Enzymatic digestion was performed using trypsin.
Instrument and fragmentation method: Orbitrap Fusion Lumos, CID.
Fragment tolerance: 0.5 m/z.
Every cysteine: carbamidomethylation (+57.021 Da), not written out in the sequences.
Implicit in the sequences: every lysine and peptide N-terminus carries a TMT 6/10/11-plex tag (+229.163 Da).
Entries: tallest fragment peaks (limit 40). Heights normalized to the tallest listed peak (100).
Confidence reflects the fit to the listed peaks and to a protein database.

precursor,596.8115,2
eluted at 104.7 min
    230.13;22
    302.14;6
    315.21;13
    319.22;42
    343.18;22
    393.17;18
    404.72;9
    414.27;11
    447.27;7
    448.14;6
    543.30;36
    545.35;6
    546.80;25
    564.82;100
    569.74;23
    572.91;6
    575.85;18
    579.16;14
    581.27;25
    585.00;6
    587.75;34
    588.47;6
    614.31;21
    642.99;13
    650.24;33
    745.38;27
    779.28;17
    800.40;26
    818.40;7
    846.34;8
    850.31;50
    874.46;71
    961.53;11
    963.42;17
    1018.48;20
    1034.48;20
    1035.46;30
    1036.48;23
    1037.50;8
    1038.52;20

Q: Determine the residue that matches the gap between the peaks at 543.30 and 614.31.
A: Delta = 71.01; match: alanine (A) (residue mass 71.04).

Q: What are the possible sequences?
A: LAEAMESGR (99%)

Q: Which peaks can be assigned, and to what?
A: y3-NH3 at 302.14, a1 at 315.21, y3 at 319.22, b1 at 343.18, b2 at 414.27, b3 at 543.30, y5 at 579.16, prec-H2O^2 at 587.75, prec-NH3^2 at 588.47, b4 at 614.31, y6 at 650.24, b5 at 745.38, y7 at 779.28, y8 at 850.31, b6 at 874.46, b7 at 961.53, b8 at 1018.48

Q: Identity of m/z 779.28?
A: The identity of the m/z 779.28 peak is y7: the last 7 residues (EAMESGR), charge 1+.

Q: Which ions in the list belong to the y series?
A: y3, y5, y6, y7 and y8.

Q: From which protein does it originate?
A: Hydroxyproline dehydrogenase (Prodh2, Q2V057), residues 191 to 199.

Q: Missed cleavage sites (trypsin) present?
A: No, none.